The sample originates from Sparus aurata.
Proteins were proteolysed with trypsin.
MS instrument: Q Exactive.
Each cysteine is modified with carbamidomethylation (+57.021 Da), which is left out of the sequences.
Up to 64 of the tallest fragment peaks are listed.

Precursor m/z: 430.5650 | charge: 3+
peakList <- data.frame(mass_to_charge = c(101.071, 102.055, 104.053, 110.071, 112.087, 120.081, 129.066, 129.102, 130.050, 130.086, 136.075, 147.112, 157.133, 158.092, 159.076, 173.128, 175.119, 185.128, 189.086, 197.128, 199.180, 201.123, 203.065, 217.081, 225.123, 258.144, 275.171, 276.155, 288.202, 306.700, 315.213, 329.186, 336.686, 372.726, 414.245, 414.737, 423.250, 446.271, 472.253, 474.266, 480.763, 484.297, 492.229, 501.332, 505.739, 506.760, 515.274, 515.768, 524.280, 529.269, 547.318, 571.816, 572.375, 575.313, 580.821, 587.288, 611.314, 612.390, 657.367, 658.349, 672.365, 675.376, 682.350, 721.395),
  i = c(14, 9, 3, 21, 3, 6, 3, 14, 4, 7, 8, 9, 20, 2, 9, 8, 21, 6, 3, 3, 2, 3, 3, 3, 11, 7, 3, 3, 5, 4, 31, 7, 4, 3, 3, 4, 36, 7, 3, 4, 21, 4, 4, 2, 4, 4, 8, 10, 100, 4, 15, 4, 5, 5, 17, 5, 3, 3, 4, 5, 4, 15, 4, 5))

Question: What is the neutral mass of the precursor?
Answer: 1288.673 Da, found by subtracting 1.00728 from the m/z and multiplying the difference by 3.

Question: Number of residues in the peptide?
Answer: The peptide is 11 residues long.

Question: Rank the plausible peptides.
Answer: [Acetyl]-SLSDTDKARVR [firm, 99%]

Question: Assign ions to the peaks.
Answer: 102.055 [a1], 112.087 [R-NH3 immonium], 130.050 [b1], 158.092 [y1-NH3], 173.128 [LS-CO internal], 175.119 [y1], 189.086 [DT-CO internal], 201.123 [LS internal], 203.065 [SD internal], 217.081 [DT internal], 225.123 [b2-H2O], 306.700 [y5-NH3++], 315.213 [y5++], 372.726 [y6++], 414.245 [y7-H2O++], 414.737 [y7-NH3++], 423.250 [y7++], 472.253 [y8-NH3++], 480.763 [y8++], 484.297 [y4-NH3], 515.274 [y9-H2O++], 515.768 [y9-NH3++], 524.280 [y9++], 571.816 [y10-H2O++], 580.821 [y10++], 612.390 [y5-NH3]

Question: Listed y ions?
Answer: y1, y5, y6, y7, y8, y9 and y10.

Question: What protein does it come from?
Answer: Alpha-1 globin (LOC115576217, Q19LH3), residues 2 to 12.

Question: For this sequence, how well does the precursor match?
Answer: The calculated m/z comes out at 430.5651, for an error of -0.3 ppm.